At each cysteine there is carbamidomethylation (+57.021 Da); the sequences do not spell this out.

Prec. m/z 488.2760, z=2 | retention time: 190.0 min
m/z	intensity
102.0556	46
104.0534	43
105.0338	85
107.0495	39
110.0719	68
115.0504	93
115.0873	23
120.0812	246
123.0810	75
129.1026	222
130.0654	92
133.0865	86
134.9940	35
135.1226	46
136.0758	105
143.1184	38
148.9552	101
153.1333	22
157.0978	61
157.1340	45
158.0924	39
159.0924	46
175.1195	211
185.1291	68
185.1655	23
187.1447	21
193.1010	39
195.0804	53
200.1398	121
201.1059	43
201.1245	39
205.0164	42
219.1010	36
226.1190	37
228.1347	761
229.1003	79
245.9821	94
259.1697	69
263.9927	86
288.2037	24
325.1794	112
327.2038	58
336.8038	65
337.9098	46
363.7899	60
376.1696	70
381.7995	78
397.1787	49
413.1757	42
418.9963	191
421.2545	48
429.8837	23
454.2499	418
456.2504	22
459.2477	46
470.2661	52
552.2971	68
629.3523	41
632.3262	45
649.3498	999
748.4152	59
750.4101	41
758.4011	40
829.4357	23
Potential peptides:
1. (+43.01)-ALVPMFVR 0.99
Elemental formula: C45H74N12O10S
Theoretical neutral mass: 974.5372 Da
Backbone bonds with an ion: 6 of 7
Organism: Homo sapiens
Observed mass: 974.537 Da
Stretches of unproven order: F6-V7
Peaks accounted for: y1 175.1195, y3 421.2545, y4 552.2971, y5 649.3498, y5²⁺ 325.1794, y6 748.4152, b1 115.0504, b2 228.1347, b3 327.2038, y1-NH3 158.0924, y5-NH3 632.3262, a2 200.1398, int PM-CO 201.1059, int PM 229.1003, int PMF 376.1696, imm(M) 104.0534, imm(F) 120.0812

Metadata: Taxonomy: Homo sapiens. For digestion, trypsin was used. Fragmentation: HCD.